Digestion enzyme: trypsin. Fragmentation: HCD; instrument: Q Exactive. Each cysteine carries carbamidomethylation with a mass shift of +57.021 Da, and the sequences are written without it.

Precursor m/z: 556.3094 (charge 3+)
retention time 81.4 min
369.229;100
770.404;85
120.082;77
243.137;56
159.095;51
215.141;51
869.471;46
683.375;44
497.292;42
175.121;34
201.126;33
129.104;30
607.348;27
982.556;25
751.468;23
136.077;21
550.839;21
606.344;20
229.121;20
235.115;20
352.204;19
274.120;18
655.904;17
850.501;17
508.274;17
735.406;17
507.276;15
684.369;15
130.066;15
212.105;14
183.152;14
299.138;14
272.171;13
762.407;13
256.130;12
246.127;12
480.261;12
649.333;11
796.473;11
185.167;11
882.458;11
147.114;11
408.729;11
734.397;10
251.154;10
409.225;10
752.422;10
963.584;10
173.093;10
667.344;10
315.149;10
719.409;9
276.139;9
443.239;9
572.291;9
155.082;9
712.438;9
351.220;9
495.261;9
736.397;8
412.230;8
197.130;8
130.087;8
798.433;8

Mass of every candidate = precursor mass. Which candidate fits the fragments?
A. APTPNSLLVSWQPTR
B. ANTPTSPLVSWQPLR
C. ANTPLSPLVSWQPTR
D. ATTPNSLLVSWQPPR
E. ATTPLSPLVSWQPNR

It's D: ATTPNSLLVSWQPPR. Series b and y, matched ions: 2 for A, 2 for B, 2 for C, 10 for D and 3 for E.

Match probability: 99%
Annotation: b2-H2O (155.082), immonium W (159.095), b2 (173.093), y1 (175.121), b3-H2O (256.130), y2 (272.171), int(PNS) (299.138), y3-H2O (351.220), y3-NH3 (352.204), y3 (369.229), y4-NH3 (480.261), y4 (497.292), b7-H2O (667.344), y5 (683.375), y6 (770.404), b8 (798.433), y7 (869.471), y8 (982.556)